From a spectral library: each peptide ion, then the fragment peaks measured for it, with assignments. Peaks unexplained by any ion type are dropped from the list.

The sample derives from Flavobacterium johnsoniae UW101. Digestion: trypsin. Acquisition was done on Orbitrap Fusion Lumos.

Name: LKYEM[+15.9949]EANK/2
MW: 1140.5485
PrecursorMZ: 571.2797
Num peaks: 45
129.102 100 y1-H2O+
130.086 3 y1-NH3+
136.075 2 immonium Y
147.112 6 y1+
225.159 4 b2-NH3+
242.186 12 b2+
243.144 1 y2-H2O+
244.129 2 y2-NH3+
259.074 1 internal EM[+15.9949]-H2O
261.155 7 y2+
277.084 3 internal EM[+15.9949]
292.165 1 internal KY
293.113 2 internal YE
332.192 6 y3+
348.121 2 internal M[+15.9949]EA
387.238 2 b3-H2O+
405.249 5 b3+
421.207 1 internal KYE
440.148 2 internal YEM[+15.9949]
450.691 1 y7++
461.235 3 y4+
482.739 5 y8-CH4SO++
506.226 2 y8-NH3++
514.739 15 y8++
539.281 5 parent-CH4SO++
544.271 4 y5-CH4SO+
562.771 1 parent-NH3++
569.189 3 internal YEM[+15.9949]E
608.269 7 y5+
617.325 1 b5-CH4SO+
673.314 6 y6-CH4SO+
719.301 1 y6-H2O+
737.312 10 y6+
810.368 2 b6+
817.406 2 b7-CH4SO+
836.376 40 y7-CH4SO+
881.407 2 b7+
882.365 1 y7-H2O+
883.355 4 y7-NH3+
900.374 52 y7+
931.446 1 b8-CH4SO+
964.472 2 y8-CH4SO+
995.446 2 b8+
996.442 2 b8+ 13C
1028.468 3 y8+
Reliability: confident

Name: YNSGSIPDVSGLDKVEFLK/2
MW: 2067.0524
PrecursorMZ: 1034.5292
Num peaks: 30
202.081 10 internal NS
213.086 12 internal PD
214.081 5 internal SGS-H2O
232.092 7 internal SGS
250.117 5 a2+
260.196 6 y2+
278.112 24 b2+
312.155 11 internal PDV
346.134 4 internal NSGS
347.133 4 b3-H2O+
365.144 8 b3+
373.171 4 internal SGLD
407.264 6 y3+
491.187 10 b5-H2O+
492.171 4 b5-NH3+
509.198 7 b5+
536.305 8 y4+
569.291 7 internal PDVSGL
604.270 6 b6-H2O+
635.373 8 y5+
723.892 10 y13++
724.398 10 y13++ 13C
763.469 15 y6+
878.497 8 y7+
1048.601 13 y9+
1135.631 20 y10+
1234.697 20 y11+
1428.764 8 y13-H2O+
1446.779 100 y13+
1559.865 4 y14+
Reliability: confident